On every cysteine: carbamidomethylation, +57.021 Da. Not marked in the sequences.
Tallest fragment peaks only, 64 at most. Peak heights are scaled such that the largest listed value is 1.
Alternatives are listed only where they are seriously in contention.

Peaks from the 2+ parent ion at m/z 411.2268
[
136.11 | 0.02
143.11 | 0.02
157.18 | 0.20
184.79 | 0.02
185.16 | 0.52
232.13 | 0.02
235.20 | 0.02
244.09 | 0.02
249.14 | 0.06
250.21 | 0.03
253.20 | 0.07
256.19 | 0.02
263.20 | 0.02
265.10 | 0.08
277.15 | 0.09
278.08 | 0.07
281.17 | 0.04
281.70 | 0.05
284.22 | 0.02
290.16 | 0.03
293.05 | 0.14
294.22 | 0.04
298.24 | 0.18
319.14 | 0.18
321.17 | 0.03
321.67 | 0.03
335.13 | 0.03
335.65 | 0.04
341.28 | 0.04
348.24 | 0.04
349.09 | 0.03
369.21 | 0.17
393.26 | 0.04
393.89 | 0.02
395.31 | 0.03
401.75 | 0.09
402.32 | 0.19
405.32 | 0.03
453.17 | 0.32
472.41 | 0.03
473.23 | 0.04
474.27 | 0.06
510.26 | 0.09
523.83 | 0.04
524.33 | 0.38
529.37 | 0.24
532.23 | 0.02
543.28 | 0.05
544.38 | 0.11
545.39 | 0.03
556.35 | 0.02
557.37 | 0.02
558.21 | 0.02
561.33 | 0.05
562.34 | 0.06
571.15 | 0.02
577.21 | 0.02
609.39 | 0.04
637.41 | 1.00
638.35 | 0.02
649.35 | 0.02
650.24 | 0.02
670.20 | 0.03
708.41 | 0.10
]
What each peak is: 136.11 = immonium Y; 157.18 = a2 or y1-18; 185.16 = b2; 290.16 = y2; 298.24 = b3; 319.14 = y5^2+; 369.21 = b4; 402.32 = parent-18^2+; 453.17 = y3; 524.33 = y4; 637.41 = y5; 638.35 = y5 M+1; 708.41 = y6
First choice: LALAYDR [0.95]
Calculated mass: 820.4443 Da
Error: -6.4 ppm
Share of listed intensity explained: 59%
Backbone bonds with an ion: 5 of 6
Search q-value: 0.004
Protein match: Uncharacterized protein (AB1Y20_022144, A0AB34JHY9)
Neutral mass: 820.439 Da

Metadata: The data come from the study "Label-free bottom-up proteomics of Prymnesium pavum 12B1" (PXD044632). The sample was sourced from Prymnesium parvum. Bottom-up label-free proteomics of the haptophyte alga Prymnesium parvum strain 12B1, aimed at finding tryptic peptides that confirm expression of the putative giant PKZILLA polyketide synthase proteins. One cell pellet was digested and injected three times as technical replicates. Experimental condition: strain: 12B1; material: lyophilized cell pellet; extract: tryptic peptides (urea/SDS lysate). The enzyme used for digestion was trypsin. Acquisition: CID on Orbitrap Fusion. Low-resolution MS/MS; allow 0.5 m/z on fragment masses.